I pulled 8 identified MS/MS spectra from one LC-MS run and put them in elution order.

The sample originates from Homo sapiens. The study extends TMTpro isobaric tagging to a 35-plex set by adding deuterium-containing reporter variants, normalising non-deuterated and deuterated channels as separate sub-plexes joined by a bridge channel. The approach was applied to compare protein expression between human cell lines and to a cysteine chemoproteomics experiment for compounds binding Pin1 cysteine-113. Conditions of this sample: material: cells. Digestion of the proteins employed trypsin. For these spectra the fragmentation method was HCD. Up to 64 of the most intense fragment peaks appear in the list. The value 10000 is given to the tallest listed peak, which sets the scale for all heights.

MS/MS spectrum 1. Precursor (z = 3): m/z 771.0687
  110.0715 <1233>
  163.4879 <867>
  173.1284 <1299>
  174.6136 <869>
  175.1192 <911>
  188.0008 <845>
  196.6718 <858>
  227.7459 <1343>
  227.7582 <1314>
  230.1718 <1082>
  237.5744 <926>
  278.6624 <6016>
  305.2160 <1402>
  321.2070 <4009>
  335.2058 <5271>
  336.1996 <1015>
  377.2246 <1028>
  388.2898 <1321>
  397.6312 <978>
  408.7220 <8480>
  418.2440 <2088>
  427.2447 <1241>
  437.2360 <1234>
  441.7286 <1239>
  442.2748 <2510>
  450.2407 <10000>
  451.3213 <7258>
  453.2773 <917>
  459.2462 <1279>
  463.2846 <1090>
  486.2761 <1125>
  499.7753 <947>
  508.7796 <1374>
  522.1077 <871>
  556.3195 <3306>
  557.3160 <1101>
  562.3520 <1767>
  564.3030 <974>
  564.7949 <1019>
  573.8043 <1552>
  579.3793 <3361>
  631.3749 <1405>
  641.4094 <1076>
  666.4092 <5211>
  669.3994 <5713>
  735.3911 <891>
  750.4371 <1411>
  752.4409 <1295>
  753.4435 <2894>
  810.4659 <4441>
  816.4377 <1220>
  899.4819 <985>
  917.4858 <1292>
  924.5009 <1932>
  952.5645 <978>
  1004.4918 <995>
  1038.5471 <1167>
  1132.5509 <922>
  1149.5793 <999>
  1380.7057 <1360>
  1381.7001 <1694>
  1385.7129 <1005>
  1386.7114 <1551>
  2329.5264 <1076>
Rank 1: (+304.21)-HNLM(+15.99)TVEQNNGSSQK(+304.21)
Match probability: 99%
Formula: C83[13C]14H161N25[15N]4O33S
Theoretical neutral mass: 2310.1883 Da
Cleavages seen: 13 of 14
Protein: Serine/threonine-protein kinase PRP4 homolog (PRP4K, Q13523)
Annotated peaks:
110.07: immonium H
278.66: b2^2+
305.22: tag ion
335.21: b3^2+
377.22: y4^2+
408.72: b4^2+
442.27: b1
450.24: b5-H2O^2+
451.32: y1
459.25: b5^2+
499.78: b6-H2O^2+
508.78: b6^2+
556.32: b2
562.35: y2-NH3
564.79: b7-NH3^2+
579.38: y2
641.41: a3
666.41: y3
669.40: b3
752.44: b4-CH4SO
753.44: y4
810.47: y5
816.44: b4
899.48: b5-H2O
917.49: b5
924.50: y6
1038.55: y7
1149.58: y8-NH3

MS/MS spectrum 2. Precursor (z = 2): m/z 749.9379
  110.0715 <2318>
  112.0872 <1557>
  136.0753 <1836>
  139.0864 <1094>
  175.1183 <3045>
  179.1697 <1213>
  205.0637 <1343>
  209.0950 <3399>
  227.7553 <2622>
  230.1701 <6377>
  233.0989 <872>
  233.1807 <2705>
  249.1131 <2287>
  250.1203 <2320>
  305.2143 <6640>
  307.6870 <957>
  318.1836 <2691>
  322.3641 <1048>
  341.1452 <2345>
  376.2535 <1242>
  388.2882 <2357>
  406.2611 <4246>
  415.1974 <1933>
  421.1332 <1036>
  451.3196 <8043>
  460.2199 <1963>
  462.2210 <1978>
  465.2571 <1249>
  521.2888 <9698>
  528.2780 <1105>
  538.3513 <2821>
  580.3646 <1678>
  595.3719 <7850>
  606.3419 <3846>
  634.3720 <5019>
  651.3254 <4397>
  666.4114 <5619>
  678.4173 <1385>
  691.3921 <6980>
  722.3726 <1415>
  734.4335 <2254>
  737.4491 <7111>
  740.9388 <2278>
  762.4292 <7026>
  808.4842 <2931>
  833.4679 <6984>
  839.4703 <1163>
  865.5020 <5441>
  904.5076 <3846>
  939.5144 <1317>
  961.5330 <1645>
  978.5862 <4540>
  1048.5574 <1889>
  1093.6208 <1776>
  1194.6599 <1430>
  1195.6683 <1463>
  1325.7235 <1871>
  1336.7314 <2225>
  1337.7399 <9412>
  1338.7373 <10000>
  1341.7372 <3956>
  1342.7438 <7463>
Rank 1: (+304.21)-TDLGAAAGSK(+304.21)
Match probability: 99%
Formula: C52[13C]14H113N13[15N]4O21
Theoretical neutral mass: 1497.8648 Da
Cleavages seen: 9 of 9
Protein: H/ACA ribonucleoprotein complex subunit 2 (NHP2, Q9NX24)
Annotated peaks:
305.21: tag ion
406.26: b1
451.32: y1
521.29: b2
538.35: y2
595.37: y3
634.37: b3
666.41: y4
691.39: b4
734.43: a5
737.45: y5
740.94: prec-H2O^2+
762.43: b5
808.48: y6
833.47: b6
865.50: y7
904.51: b7
961.53: b8
978.59: y8
1048.56: b9
1093.62: y9

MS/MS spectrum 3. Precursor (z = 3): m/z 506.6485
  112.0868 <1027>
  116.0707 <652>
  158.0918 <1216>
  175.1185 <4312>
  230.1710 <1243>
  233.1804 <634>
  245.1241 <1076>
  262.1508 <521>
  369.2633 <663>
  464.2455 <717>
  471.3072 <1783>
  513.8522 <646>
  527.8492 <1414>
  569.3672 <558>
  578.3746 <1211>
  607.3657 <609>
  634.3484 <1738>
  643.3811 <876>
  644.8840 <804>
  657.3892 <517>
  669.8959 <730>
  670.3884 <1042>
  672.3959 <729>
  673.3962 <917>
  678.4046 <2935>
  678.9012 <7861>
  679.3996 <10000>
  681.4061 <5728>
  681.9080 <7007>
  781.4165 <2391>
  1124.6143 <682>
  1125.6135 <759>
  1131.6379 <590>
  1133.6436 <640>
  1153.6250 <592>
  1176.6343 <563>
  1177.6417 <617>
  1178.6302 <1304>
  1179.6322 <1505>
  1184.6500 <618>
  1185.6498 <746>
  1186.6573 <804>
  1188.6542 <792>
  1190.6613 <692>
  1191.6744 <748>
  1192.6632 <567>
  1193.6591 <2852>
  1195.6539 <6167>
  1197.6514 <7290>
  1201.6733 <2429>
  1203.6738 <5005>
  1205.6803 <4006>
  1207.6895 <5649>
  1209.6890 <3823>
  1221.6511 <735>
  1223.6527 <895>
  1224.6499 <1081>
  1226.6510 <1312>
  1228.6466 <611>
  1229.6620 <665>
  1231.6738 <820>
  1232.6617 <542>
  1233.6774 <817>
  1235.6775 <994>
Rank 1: (+304.21)-K(+304.21)FGLTTSR
Match probability: 90%
Formula: C56[13C]14H118N14[15N]4O18
Theoretical neutral mass: 1516.9223 Da
Cleavages seen: 7 of 7
Protein: DNA replication licensing factor MCM5 (MCM5, P33992)
Annotated peaks:
112.09: immonium R-NH3
158.09: y1-NH3
175.12: y1
245.12: y2-NH3
262.15: y2
369.26: b1^2+
464.25: y4
471.31: b3^2+
527.85: b4^2+
569.37: b5-H2O^2+
578.37: b5^2+
634.35: y6
781.42: y7

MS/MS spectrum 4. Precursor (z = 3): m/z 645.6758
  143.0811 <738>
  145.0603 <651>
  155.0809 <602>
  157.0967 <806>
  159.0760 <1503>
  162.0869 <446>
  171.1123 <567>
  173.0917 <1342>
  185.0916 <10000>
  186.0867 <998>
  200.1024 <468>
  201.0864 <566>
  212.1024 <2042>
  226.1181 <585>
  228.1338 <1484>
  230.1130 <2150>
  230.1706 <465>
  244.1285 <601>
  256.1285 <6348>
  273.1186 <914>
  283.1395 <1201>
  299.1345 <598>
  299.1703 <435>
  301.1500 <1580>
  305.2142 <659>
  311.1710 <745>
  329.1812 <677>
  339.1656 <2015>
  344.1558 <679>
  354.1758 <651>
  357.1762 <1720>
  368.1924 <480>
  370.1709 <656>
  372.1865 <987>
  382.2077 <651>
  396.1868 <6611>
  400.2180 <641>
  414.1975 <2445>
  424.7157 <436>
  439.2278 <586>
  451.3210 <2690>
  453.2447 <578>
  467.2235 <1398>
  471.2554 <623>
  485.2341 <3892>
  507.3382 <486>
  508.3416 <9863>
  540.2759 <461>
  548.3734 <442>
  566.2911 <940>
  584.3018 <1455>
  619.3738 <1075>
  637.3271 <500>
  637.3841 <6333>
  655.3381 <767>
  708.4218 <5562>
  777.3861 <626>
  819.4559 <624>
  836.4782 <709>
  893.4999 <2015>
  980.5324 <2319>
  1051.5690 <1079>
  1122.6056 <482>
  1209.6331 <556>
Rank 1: (+42.01)-AAATGAVAASAASGQAEGK(+304.21)
Match probability: 99%
Formula: C74[13C]7H136N22[15N]2O30
Theoretical neutral mass: 1934.0030 Da
Cleavages seen: 17 of 18
Protein: SAFB-like transcription modulator (SLTM, Q9NWH9)
Annotated peaks:
143.08: internal-AA
145.06: internal-SG
155.08: internal-AT-H2O
157.10: a2
159.08: internal-TG
171.11: internal-AV
173.09: internal-AT
185.09: b2
186.09: internal-GQ
200.10: internal-QA
201.09: internal-AE
212.10: internal-ATG-H2O
226.12: internal-AAT-H2O
228.13: a3
230.11: internal-ATG
244.13: internal-AAT
256.13: b3
273.12: internal-SGQ
299.17: internal-GAVA
301.15: internal-AATG
305.21: tag ion
329.18: a4
339.17: b4-H2O
344.16: internal-ASGQ
357.18: b4
396.19: b5-H2O
414.20: b5
451.32: y1
467.22: b6-H2O
485.23: b6
508.34: y2
566.29: b7-H2O
584.30: b7
619.37: y3-H2O
637.33: b8-H2O
637.38: y3
655.34: b8
708.42: y4
819.46: y5-NH3
836.48: y5
893.50: y6
980.53: y7
1051.57: y8
1122.61: y9
1209.63: y10

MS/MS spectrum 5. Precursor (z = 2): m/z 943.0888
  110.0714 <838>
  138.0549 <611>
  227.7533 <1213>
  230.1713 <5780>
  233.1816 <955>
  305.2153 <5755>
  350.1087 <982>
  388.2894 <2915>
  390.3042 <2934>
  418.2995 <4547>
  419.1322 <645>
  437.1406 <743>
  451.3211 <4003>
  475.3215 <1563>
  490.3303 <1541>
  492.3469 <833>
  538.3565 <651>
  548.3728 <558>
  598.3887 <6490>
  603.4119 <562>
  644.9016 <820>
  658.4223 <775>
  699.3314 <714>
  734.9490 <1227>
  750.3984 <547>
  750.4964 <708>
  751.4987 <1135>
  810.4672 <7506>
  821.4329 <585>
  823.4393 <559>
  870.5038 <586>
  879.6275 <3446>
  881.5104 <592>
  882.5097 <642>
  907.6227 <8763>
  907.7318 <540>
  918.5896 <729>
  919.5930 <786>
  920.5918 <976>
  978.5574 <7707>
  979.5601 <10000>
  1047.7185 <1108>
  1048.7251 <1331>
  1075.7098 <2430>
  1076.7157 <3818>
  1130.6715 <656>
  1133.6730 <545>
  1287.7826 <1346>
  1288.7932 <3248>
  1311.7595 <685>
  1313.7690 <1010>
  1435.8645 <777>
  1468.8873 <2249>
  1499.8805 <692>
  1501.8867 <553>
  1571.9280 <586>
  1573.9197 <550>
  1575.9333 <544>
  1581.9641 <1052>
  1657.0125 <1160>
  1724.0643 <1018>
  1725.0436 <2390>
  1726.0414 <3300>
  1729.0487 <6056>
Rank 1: (+304.21)-IGK(+304.21)PAPDFK(+304.21)
Match probability: 99%
Formula: C70[13C]21H148N14[15N]6O21
Theoretical neutral mass: 1884.1655 Da
Cleavages seen: 7 of 8
Protein: Peroxiredoxin-2 (PRDX2, P32119)
Annotated peaks:
305.22: tag ion
390.30: a1
418.30: b1
451.32: y1
475.32: b2
538.36: b5^2+
598.39: y2
658.42: internal-GK(+304.21)PA
810.47: y4
879.63: a3
881.51: y5
882.51: y5 isotope
907.62: b3
978.56: y6
1047.72: a5
1048.73: a5 isotope
1075.71: b5
1287.78: b7

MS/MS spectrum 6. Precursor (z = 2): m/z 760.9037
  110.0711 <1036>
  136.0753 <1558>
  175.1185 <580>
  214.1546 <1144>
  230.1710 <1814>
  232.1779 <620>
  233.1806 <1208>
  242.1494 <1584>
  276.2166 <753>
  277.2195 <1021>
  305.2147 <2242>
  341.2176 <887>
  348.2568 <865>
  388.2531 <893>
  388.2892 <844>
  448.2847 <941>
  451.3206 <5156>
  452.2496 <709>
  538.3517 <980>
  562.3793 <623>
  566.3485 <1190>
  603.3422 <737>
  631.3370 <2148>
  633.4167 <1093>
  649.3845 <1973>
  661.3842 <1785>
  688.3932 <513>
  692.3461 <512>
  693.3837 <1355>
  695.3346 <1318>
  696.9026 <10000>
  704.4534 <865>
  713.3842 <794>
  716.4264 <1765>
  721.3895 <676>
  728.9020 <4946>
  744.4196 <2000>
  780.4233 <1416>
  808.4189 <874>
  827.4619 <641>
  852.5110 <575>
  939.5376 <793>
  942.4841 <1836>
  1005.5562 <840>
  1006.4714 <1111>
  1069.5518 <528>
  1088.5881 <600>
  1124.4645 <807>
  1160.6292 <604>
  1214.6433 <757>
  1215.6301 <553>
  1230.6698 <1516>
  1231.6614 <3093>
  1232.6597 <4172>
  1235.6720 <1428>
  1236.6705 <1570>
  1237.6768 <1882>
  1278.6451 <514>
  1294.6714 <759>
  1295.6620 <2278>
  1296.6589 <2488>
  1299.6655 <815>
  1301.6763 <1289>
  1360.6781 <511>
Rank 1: (+304.21)-M(+15.99)NEIM(+15.99)DK(+304.21)
Match probability: 90%
Formula: C51[13C]14H111N11[15N]4O21S2
Theoretical neutral mass: 1519.7871 Da
Cleavages seen: 5 of 6
Protein: BRCA2 and CDKN1A-interacting protein (BCCIP, Q9P287)
Annotated peaks:
305.21: tag ion
451.32: y1
452.25: b1
566.35: y2
631.34: b3-CH4SO
649.38: y3-CH4SO
695.33: b3
713.38: y3
728.90: prec-CH4SO^2+
744.42: b4-CH4SO
780.42: a4
808.42: b4
1005.56: y6-CH4SO
1069.55: y6

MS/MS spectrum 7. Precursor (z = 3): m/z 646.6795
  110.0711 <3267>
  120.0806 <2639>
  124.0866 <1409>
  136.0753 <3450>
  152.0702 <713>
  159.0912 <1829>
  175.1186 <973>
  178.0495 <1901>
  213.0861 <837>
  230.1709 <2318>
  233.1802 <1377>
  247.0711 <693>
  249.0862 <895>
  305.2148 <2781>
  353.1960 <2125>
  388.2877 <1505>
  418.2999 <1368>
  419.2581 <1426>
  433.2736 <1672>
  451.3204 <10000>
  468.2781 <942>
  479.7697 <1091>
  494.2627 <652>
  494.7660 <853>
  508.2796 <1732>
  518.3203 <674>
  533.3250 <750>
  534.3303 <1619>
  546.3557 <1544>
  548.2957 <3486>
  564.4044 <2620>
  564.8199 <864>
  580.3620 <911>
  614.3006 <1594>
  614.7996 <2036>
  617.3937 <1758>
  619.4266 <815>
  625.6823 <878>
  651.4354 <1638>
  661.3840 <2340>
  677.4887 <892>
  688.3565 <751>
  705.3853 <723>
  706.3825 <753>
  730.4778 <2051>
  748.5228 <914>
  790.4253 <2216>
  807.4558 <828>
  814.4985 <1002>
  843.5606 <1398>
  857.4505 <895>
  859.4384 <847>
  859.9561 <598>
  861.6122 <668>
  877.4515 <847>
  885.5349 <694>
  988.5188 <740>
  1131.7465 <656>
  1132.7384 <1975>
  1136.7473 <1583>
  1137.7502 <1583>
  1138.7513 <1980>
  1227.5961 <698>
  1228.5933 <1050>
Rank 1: (+304.21)-REDYFPDLM(+15.99)K(+304.21)
Match probability: 85%
Formula: C75[13C]14H138N16[15N]4O25S
Theoretical neutral mass: 1937.0214 Da
Cleavages seen: 3 of 9
Protein: Actin-histidine N-methyltransferase (SETD3, Q86TU7)
Annotated peaks:
120.08: immonium F
136.08: immonium Y
305.21: tag ion
353.20: b3^2+
451.32: y1
614.30: b7^2+
614.80: b7^2+ isotope
688.36: b3-NH3
705.39: b3
1227.60: b7
1228.59: b7 isotope

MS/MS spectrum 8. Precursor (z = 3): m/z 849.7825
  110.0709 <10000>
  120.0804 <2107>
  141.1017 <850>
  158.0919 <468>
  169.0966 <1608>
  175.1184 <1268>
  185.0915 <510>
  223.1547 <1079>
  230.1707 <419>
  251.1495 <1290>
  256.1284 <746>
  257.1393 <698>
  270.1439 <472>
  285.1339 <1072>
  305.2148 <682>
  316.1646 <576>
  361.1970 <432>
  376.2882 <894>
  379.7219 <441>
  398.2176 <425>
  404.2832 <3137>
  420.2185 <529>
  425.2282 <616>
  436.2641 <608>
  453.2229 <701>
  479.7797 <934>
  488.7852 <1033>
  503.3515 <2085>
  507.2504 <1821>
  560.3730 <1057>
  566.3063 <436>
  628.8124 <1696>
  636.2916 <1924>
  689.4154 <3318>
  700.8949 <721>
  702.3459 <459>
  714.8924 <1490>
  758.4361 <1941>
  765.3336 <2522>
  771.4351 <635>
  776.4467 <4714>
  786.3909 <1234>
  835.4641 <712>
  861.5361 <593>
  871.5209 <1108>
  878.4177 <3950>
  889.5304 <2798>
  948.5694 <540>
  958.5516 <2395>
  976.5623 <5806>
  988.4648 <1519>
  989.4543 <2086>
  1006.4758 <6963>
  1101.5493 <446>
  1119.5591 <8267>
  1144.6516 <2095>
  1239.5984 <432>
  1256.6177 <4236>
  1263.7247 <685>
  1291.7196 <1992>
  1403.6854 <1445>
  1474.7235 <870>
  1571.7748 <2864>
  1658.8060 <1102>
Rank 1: (+304.21)-VVGESLSPAFHLQLEESTGSR
Match probability: 99%
Formula: C105[13C]7H180N28[15N]2O37
Theoretical neutral mass: 2546.3301 Da
Cleavages seen: 18 of 20
Protein: Serine palmitoyltransferase 1 (SPTLC1, O15269)
Annotated peaks:
110.07: immonium H
120.08: immonium F
141.10: internal-PA-CO
158.09: y1-NH3
169.10: internal-PA
175.12: y1
185.09: internal-SP
223.15: internal-HL-CO
251.15: internal-HL
256.13: internal-SPA
257.14: internal-FH-CO
285.13: internal-FH
305.21: tag ion
316.16: internal-PAF
376.29: a1
398.22: internal-FHL
404.28: b1
420.22: y4
453.22: internal-PAFH
503.35: b2
507.25: y5
560.37: b3
566.31: internal-PAFHL
628.81: y11^2+
636.29: y6
689.42: b4
702.35: y12^2+
714.89: b11^2+
758.44: b5-H2O
765.33: y7
771.44: b12^2+
776.45: b5
786.39: y14^2+
835.46: b13^2+
861.54: a6
871.52: b6-H2O
878.42: y8
889.53: b6
948.57: a7
958.55: b7-H2O
976.56: b7
988.46: y9-H2O
989.45: y9-NH3
1006.48: y9
1101.55: y10-H2O
1119.56: y10
1144.65: b9
1239.60: y11-NH3
1256.62: y11
1263.72: a10
1291.72: b10
1403.69: y12
1474.72: y13
1571.77: y14
1658.81: y15